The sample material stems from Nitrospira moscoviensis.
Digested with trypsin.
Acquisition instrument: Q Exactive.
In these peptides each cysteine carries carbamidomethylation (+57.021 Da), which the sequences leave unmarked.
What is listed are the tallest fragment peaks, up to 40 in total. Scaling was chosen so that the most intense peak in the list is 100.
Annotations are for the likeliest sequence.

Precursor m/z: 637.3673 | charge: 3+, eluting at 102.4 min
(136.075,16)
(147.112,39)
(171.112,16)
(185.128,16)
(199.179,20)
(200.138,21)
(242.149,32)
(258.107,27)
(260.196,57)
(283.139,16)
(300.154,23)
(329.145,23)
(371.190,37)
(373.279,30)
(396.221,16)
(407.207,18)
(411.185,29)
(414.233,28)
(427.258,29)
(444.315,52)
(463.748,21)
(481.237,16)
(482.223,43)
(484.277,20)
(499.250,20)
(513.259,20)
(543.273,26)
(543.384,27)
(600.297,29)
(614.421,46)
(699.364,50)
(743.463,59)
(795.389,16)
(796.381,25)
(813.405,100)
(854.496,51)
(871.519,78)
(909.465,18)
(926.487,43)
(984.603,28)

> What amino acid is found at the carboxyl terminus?
It is lysine (K).

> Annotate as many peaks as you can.
| m/z | ion |
|---|---|
| 147.112 | y1 |
| 171.112 | int. AV |
| 185.128 | int. AI |
| 242.149 | int. LQ |
| 258.107 | int. QE |
| 260.196 | y2 |
| 283.139 | b3-18 |
| 300.154 | int. IEG |
| 329.145 | int. QEA |
| 371.190 | int. LQE |
| 373.279 | y3 |
| 396.221 | b4-18 |
| 407.207 | b8(2+) |
| 414.233 | b4 |
| 427.258 | y8-18(2+) |
| 444.315 | y4 |
| 463.748 | b9(2+) |
| 484.277 | int. LLQE |
| 543.273 | b5 |
| 543.384 | y5 |
| 600.297 | b6 |
| 614.421 | y6 |
| 699.364 | b7 |
| 743.463 | y7 |
| 795.389 | b8-18 |
| 796.381 | b8-17 |
| 813.405 | b8 |
| 854.496 | y8-17 |
| 871.519 | y8 |
| 909.465 | b9-17 |
| 926.487 | b9 |
| 984.603 | y9 |

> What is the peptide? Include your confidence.
DGKIEGVNLLQEAVAILK
How sure: 99%
Alternative assignments: none

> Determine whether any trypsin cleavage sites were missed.
Missed sites: 1, after K3.

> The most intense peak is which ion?
m/z 813.405: b8, the first 8 residues (DGKIEGVN), charge 1+.